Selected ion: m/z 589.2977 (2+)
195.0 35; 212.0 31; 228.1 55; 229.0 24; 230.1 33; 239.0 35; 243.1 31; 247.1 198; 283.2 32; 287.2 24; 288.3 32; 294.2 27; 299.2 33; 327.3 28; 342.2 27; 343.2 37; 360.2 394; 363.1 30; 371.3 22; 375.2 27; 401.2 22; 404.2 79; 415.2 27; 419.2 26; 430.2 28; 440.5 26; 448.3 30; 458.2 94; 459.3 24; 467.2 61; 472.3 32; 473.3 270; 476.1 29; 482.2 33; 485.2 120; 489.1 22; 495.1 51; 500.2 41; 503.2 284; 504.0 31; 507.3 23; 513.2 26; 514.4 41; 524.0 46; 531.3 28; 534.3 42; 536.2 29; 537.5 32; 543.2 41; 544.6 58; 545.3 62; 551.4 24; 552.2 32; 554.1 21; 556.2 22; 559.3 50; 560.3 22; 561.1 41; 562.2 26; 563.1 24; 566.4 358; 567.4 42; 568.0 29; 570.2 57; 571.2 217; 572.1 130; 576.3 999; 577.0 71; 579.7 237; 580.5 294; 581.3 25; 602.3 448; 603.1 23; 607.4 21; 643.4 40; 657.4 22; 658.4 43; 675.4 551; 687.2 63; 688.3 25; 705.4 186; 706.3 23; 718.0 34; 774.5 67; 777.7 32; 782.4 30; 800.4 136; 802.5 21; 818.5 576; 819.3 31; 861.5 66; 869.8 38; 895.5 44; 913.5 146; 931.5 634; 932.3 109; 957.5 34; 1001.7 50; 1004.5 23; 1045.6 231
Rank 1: SGTASVVCLLNN
Estimated probability: 0.99
PTMs: none | Precursor mass error: -0.0 ppm | Intensity explained: 65% | Backbone bonds with an ion: 8 of 11 | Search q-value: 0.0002 | Measured neutral mass: 1176.581 Da | Residues whose order the peaks leave open: S1-A4
Peak identities: 228.1 is b3-H2O, 230.1 is y2-NH3, 247.1 is y2, 299.2 is b4-H2O, 342.2 is y3-H2O, 343.2 is y3-NH3, 360.2 is y3, 404.2 is b5, 473.3 is y4, 485.2 is b6-H2O, 503.2 is b6, 504.0 is b6 13C, 559.3 is y5-NH3, 560.3 is y5-NH3 13C, 576.3 is y5, 580.5 is precursor-H2O++, 602.3 is b7, 675.4 is y6, 705.4 is b8, 706.3 is b8 13C, 774.5 is y7, 800.4 is b9-H2O, 818.5 is b9, 819.3 is b9 13C, 861.5 is y8, 913.5 is b10-H2O, 931.5 is b10, 932.3 is b10 13C, 1045.6 is b11

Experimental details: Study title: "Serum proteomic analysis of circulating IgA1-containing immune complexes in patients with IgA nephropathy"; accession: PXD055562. Species of origin: Homo sapiens. Recorded for this sample: material: blood serum; extract: monomeric IgA1 fraction. Peptides were generated by digestion with trypsin. Run on LTQ Orbitrap Velos. Fragment masses are of low resolution, good to about 0.5 m/z.